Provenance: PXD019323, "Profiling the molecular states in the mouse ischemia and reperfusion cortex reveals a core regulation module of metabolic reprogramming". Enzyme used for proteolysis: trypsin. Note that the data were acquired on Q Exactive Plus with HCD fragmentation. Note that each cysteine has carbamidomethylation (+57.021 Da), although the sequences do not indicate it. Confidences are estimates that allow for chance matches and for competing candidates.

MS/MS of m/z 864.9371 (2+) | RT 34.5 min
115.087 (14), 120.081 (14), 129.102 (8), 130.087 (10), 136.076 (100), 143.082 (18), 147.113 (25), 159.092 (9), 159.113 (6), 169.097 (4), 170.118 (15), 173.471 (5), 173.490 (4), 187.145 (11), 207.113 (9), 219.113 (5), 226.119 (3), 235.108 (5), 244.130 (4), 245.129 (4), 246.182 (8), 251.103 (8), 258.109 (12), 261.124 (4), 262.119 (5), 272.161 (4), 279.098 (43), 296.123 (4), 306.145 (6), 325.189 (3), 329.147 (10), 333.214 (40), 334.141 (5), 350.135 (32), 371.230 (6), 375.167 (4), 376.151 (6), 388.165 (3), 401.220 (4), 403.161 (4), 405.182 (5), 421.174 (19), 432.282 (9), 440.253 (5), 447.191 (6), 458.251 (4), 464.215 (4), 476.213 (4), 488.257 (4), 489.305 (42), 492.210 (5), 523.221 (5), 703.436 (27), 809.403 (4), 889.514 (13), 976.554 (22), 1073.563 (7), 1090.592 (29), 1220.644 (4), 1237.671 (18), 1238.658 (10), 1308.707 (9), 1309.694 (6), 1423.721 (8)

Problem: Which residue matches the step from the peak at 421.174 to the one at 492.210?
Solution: Taking the difference yields 71.036, in agreement with alanine (A), residue mass 71.037.

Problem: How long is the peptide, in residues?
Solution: Its length is 15 residues.

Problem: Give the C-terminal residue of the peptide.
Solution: That is lysine (K).

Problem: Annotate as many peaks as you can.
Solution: 147.11 [y1+], 246.18 [y2+], 333.21 [y3+], 432.28 [y4+], 489.31 [y5+], 703.44 [y6+], 889.51 [y7+], 976.55 [y8+], 1090.59 [y9+], 1237.67 [y10+], 1308.71 [y11+], 1423.72 [y12+], 143.08 [b2+], 306.15 [b3+], 421.17 [b4+], 492.21 [b5+], 129.10 [y1-H2O+], 130.09 [y1-NH3+], 1073.56 [y9-NH3+], 1220.64 [y10-NH3+], 403.16 [b4-H2O+], 115.09 [a2+], 464.22 [a5+], 207.11 [int. AY-CO], 219.11 [int. AF], 226.12 [int. GVS-H2O], 235.11 [int. AY], 244.13 [int. GVS], 251.10 [int. YD-CO], 262.12 [int. FN], 272.16 [int. K[hydroxyisobutyryl]G], 279.10 [int. YD], 334.14 [int. DAF], 350.14 [int. AYD], 371.23 [int. K[hydroxyisobutyryl]GV], 388.17 [int. NSW], 401.22 [int. WK[hydroxyisobutyryl]], 120.08 [immonium F], 136.08 [immonium Y], 159.09 [immonium W]

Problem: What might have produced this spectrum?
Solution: AAYDAFNSWK[hydroxyisobutyryl]GVSVK - 0.90

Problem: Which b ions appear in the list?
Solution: b2, b3, b4 and b5.

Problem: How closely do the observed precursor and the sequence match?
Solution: Expected m/z 864.9332; deviation +4.5 ppm.

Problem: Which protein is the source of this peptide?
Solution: Succinate-semialdehyde dehydrogenase, mitochondrial (Aldh5a1, Q8BWF0), residues 92 to 106.

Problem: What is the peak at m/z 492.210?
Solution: The peak at m/z 492.210 is assigned to b5+, which represents the first 5 residues (AAYDA), charge 1+.